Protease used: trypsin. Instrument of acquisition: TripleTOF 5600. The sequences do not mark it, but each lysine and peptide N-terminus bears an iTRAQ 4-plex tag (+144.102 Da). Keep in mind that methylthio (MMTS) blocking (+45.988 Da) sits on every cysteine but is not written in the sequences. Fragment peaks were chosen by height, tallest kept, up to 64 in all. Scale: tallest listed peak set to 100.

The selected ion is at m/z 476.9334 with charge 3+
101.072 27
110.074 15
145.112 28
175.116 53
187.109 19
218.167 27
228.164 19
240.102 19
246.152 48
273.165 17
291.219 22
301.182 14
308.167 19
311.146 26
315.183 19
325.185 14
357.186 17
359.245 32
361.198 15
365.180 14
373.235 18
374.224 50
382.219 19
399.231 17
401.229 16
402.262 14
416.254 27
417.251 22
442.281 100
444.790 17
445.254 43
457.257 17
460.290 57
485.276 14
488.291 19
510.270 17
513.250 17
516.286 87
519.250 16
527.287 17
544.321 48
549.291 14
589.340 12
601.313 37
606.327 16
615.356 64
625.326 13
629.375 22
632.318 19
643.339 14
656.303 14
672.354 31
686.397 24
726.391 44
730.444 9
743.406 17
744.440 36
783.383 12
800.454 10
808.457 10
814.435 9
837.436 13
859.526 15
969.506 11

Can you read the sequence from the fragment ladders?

With a charge of 3+, the precursor at m/z 476.9334 amounts to 1427.778 Da as a neutral molecule.

y ladder from the C-terminus, baseline water + proton = 19.018:
y1 175.116: +156.098 = R
y3 416.254: +241.138 = a gap that may be L/I + Q (this step gives no order)
y4 544.321: +128.067 = Q
y5 615.356: +71.035 = A
y6 743.406: +128.050 = Q
y8 969.506: +226.100 = a gap that may be E + P (this step gives no order)
Interval from the last y ion to the full peptide (MH+): 459.28 = an unassigned stretch

b series read N-terminus first; origin at a proton (1.007):
b1 246.152: +245.145 = T with the terminal +144.10
b2 359.245: +113.093 = L/I
b3 460.290: +101.045 = T
b5 686.397: +226.107 = a gap that may be E + P (this step gives no order)

From these steps alone: TLT[gap 226.107]QAQ[gap 241.138]R. Read L as L or I.

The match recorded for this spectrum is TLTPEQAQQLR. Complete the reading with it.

The gap of 226.107 is PE, calculated 226.095.
The gap of 241.138 is QL, calculated 241.143.
Calculated mass 1427.785 Da; observed 1427.778 Da.

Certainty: almost certain, 99%
Explained peaks: y1 175.116; b1 246.152; b2 359.245; y3-NH3 399.231; y3 416.254; b3-H2O 442.281; b3 460.290; y4-NH3 527.287; y4 544.321; y5 615.356; b5 686.397; y6-NH3 726.391; y6 743.406; b6 814.435; y8 969.506